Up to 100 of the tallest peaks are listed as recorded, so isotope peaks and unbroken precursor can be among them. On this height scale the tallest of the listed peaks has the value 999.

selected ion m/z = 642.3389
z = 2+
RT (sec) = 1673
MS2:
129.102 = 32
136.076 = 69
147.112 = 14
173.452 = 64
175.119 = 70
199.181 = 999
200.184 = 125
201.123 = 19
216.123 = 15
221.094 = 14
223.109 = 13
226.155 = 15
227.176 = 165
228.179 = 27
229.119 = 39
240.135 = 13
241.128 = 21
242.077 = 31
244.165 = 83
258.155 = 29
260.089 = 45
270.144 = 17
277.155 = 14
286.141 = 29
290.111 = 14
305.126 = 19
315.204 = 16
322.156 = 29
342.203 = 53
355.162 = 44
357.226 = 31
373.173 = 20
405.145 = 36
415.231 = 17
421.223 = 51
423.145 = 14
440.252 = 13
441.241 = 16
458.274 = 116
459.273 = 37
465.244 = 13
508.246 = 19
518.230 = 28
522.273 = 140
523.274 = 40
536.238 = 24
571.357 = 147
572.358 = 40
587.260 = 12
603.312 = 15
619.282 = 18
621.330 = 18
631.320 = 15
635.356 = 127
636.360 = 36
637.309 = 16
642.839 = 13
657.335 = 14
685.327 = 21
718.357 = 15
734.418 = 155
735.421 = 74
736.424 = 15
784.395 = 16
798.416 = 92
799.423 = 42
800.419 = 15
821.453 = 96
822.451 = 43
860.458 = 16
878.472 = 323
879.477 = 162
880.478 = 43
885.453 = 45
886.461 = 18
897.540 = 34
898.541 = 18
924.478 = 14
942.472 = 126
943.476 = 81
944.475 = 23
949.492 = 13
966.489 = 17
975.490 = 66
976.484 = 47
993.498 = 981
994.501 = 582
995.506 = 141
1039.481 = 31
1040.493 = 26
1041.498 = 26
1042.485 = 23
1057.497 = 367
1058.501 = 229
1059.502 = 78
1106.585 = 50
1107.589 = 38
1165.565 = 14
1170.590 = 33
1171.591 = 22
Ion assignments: y1 +R 175.119, y2 +M[Oxidation] 322.156, y3 +V 421.223, y4 +T 522.273, y5 +L 635.356, y6 +Y 798.416, y7 +S 885.453, y8 +G 942.472, y9 +D 1057.497, y10 +I 1170.590, b2 +LI 227.176, b3 +D 342.203, y2-CH4SO 258.155, y2-NH3 305.126, y3-CH4SO 357.226, y4-CH4SO 458.274, y5-CH4SO 571.357, y6-CH4SO 734.418, y7-CH4SO 821.453, y8-CH4SO 878.472, y9-CH4SO 993.498, y9-H2O 1039.481, y10-CH4SO 1106.585, a2 199.181, int. TV 201.123, int. ID 229.119, int. DGS-H2O 242.077, int. DGS 260.089, int. YL 277.155, int. IDG 286.141, int. IDGS 373.173, imm Y 136.076, a2 M+1 200.184, b2 M+1 228.179, y4-CH4SO M+1 459.273, y4 M+1 523.274, y5-CH4SO M+1 572.358, y5 M+1 636.360, y6-CH4SO M+1 735.421, y6-CH4SO M+2 736.424, y6 M+1 799.423, y6 M+2 800.419, y7-CH4SO M+1 822.451, y8-CH4SO M+1 879.477, y8-CH4SO M+2 880.478, y7 M+1 886.461, y8 M+1 943.476, y8 M+2 944.475, y9-CH4SO M+1 994.501, y9-CH4SO M+2 995.506, y9-H2O M+1 1040.493, y9-H2O M+2 1041.498, y9 M+1 1058.501, y9 M+2 1059.502, y10-CH4SO M+1 1107.589, y10 M+1 1171.591
Suggested sequence: LIDGSYLTVM[Oxidation]R
P(correct): 0.99
Could also be: none close
PTMs: oxidation on M10; Monoisotopic mass: 1282.6591 Da; Error: +3.2 ppm; Share of listed intensity explained: 87%; Cleavages seen: 10 of 10; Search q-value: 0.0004; Source protein: 8-amino-7-oxononanoate synthase (bioF, D5RDM5); Location: 68-78; Organism: Fusobacterium nucleatum; Order taken from the database: none

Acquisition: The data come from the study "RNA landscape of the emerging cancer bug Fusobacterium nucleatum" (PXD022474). Sample source (organism): Fusobacterium nucleatum subsp. nucleatum ATCC 23726. Sample conditions: strain: ATCC 23726. Cleaved with trypsin. Setup: Orbitrap Fusion, HCD.